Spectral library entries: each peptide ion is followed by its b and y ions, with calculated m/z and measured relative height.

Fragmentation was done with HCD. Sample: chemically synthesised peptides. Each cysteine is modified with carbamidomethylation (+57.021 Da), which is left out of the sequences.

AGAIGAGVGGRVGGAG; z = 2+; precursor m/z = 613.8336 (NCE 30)
129.066 6 b(2)
147.076 2 y(2)
200.103 41 b(3)
261.119 2 y(4)
313.187 13 b(4)
360.188 2 y(5)
370.208 9 b(5)
441.246 8 b(6)
457.744 2 y(12)²⁺
498.267 6 b(7)
514.286 7 y(13)²⁺
516.289 2 y(6)
540.799 2 b(14)²⁺
573.310 12 y(7)
576.318 1 b(15)²⁺
597.336 4 b(8)
630.332 72 y(8)
654.357 3 b(9)
711.378 2 b(10)
729.400 17 y(9)
786.422 67 y(10)
857.459 26 y(11)
867.480 2 b(11)
914.480 100 y(12)
966.548 2 b(12)
1027.564 4 y(13)

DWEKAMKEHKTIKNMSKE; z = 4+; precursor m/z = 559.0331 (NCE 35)
148.060 100 y(1)
276.155 42 y(2)
302.114 65 b(2)
304.639 10 y(5)²⁺
363.187 43 y(3)
368.687 8 y(6)²⁺
405.889 12 y(10)³⁺
431.156 12 b(3)
491.601 8 y(12)³⁺
494.228 28 y(4)
535.281 8 y(13)³⁺
539.800 17 y(9)²⁺
542.620 8 b(13)³⁺
601.659 40 y(15)³⁺
630.288 20 b(5)
642.314 17 b(10)²⁺
644.673 28 y(16)³⁺
653.326 8 b(16)³⁺
672.851 12 y(11)²⁺
736.366 23 y(6)
736.898 18 y(12)²⁺
749.380 12 b(12)²⁺
802.418 15 y(13)²⁺
837.937 30 y(14)²⁺
950.498 17 y(8)

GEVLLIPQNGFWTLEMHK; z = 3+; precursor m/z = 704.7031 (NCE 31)
147.113 8 y(1)
187.071 33 b(2)
284.172 8 y(2)
286.140 44 b(3)
399.224 16 b(4)
415.212 8 y(3)
512.308 15 b(5)
544.255 10 y(4)
625.392 5 b(6)
657.339 5 y(5)
744.359 100 y(12)²⁺
758.387 9 y(6)
800.901 14 y(13)²⁺
944.466 16 y(7)
1091.534 4 y(8)
1148.556 6 y(9)
1262.599 17 y(10)
1390.657 3 y(11)
1487.710 12 y(12)

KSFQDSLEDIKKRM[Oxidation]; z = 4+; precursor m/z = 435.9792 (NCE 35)
166.053 65 y(1)
216.134 21 b(2)
231.148 10 y(5)³⁺
246.134 9 b(4)²⁺
289.676 10 y(4)²⁺
303.648 2 b(5)²⁺
322.154 12 y(2)
346.218 50 y(5)²⁺
350.199 3 y(8)³⁺
363.203 38 b(3)
403.731 38 y(6)²⁺
450.249 40 y(3)
468.253 100 y(7)²⁺
491.261 12 b(4)
524.795 67 y(8)²⁺
568.311 47 y(9)²⁺
578.344 26 y(4)
606.288 22 b(5)
625.824 26 y(10)²⁺
691.428 9 y(5)
693.320 7 b(6)
806.455 12 y(6)
935.498 5 y(7)

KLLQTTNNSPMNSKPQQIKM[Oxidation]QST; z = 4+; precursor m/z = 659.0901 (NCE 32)
120.066 28 y(1)
207.098 8 y(2)
242.186 8 b(2)
335.156 5 y(3)
355.270 15 b(3)
400.237 1 b(7)²⁺
457.259 17 b(8)²⁺
482.192 3 y(4)
483.329 11 b(4)
490.247 3 y(8)²⁺
500.775 37 b(9)²⁺
538.774 4 y(9)²⁺
545.273 64 y(14)³⁺
574.283 9 y(15)³⁺
584.377 5 b(5)
610.286 13 y(5)
637.663 5 b(17)³⁺
646.337 12 y(11)²⁺
650.312 15 y(17)³⁺
671.843 4 b(12)²⁺
685.424 5 b(6)
703.359 28 y(12)²⁺
715.359 4 b(13)²⁺
723.371 5 y(6)
760.363 5 y(20)³⁺
768.879 20 y(13)²⁺
799.467 20 b(7)
817.405 100 y(14)²⁺
860.921 9 y(15)²⁺
913.510 16 b(8)
917.943 5 y(16)²⁺
1000.542 9 b(9)
1012.533 4 b(18)²⁺
1076.541 9 y(9)

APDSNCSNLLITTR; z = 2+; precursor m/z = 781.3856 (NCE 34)
169.097 20 b(2)
175.119 31 y(1)
276.167 19 y(2)
284.124 30 b(3)
371.156 11 b(4)
377.214 100 y(3)
485.199 14 b(5)
490.298 68 y(4)
603.382 62 y(5)
645.230 3 b(6)
716.466 30 y(6)
745.867 25 y(13)²⁺
830.509 34 y(7)
846.305 3 b(8)
917.541 81 y(8)
959.389 5 b(9)
1072.473 3 b(10)
1077.572 70 y(9)
1185.557 1 b(11)
1191.615 41 y(10)
1278.647 51 y(11)
1393.674 56 y(12)
1490.727 3 y(13)

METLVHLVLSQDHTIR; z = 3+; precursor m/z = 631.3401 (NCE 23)
261.090 20 b(2)
659.865 40 y(11)²⁺
709.399 20 y(12)²⁺
816.465 100 y(14)²⁺
880.986 40 y(15)²⁺

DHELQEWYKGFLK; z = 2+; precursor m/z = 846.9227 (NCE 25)
147.113 18 y(1)
253.093 55 b(2)
260.197 15 y(2)
382.136 54 b(3)
407.265 4 y(3)
464.287 27 y(4)
495.220 27 b(4)
592.382 14 y(5)
623.278 21 b(5)
643.794 4 b(10)²⁺
717.328 12 b(11)²⁺
720.880 11 y(11)²⁺
752.321 22 b(6)
755.445 12 y(6)
773.870 17 b(12)²⁺
789.409 100 y(12)²⁺
938.400 12 b(7)
941.524 17 y(7)
1070.567 19 y(8)
1101.464 10 b(8)
1198.625 17 y(9)
1229.559 6 b(9)
1311.710 15 y(10)
1433.648 2 b(11)
1440.752 5 y(11)

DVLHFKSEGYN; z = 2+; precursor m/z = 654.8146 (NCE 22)
133.061 33 y(1)
215.103 33 b(2)
465.246 44 b(4)
491.225 89 y(8)²⁺
547.767 89 y(9)²⁺
588.788 100 b(10)²⁺
597.301 22 y(10)²⁺
612.314 22 b(5)
697.315 22 y(6)
844.384 33 y(7)
981.442 22 y(8)